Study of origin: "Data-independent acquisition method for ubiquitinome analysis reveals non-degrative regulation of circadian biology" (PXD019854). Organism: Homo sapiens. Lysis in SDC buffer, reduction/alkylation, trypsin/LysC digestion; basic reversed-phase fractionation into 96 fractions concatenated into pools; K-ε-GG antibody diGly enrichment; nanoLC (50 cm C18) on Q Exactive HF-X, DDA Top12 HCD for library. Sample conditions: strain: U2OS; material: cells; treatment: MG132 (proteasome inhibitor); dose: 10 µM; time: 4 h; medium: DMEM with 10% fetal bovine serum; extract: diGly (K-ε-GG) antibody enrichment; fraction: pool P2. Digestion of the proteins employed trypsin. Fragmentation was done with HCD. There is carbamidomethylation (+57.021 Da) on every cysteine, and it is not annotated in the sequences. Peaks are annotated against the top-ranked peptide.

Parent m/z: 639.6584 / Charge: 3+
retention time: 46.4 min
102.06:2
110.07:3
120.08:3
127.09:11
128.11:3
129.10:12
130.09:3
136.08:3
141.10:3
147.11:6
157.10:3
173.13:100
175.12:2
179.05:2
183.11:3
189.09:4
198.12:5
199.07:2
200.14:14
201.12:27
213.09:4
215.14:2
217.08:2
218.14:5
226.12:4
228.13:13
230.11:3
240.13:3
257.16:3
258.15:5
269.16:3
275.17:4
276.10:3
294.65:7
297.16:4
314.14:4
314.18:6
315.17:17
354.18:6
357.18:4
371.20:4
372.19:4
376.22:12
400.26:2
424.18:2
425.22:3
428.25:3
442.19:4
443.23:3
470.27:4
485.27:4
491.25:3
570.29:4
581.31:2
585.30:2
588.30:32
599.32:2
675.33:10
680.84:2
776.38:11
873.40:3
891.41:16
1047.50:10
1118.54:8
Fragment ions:
102.06 → E immonium
129.10 → y1-H2O
130.09 → y1-NH3
147.11 → y1
157.10 → internal GV
173.13 → a2
183.11 → b2-H2O
189.09 → internal TS
199.07 → internal DT-H2O
200.14 → internal LN-CO
201.12 → b2
213.09 → internal PD
217.08 → internal DT
228.13 → internal LN
230.11 → internal TQ
257.16 → y2-H2O
258.15 → y2-NH3
275.17 → y2
294.65 → y5++
297.16 → b3-H2O
314.14 → internal PDT
314.18 → internal K[GG]A
315.17 → b3
354.18 → internal EK[GG]-H2O
357.18 → internal NLE
371.20 → internal K[GG]AG
372.19 → internal EK[GG]
376.22 → y3
400.26 → a4
425.22 → internal EK[GG]A-H2O
428.25 → b4
442.19 → internal PDTQ
443.23 → internal EK[GG]A
470.27 → internal K[GG]AGV
485.27 → internal LEK[GG]
491.25 → y4
570.29 → y5-H2O
588.30 → y5
599.32 → internal NLEK[GG]
675.33 → y6
680.84 → y12++
776.38 → y7
873.40 → y8-H2O
891.41 → y8
1047.50 → y10
1118.54 → y11
Proposed peptides:
1) SLNLEK[GG]AGVDTSPDTQK [almost certain]
PTMs: a diglycine remnant of ubiquitin on K6; Chemical formula: C79H133N23O32; Mass error: +2.4 ppm; Intensity explained: 87%; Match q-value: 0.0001; Protein: Thioredoxin reductase 2, mitochondrial (TXNRD2, Q9NNW7); Residues: 324-340; Species: Homo sapiens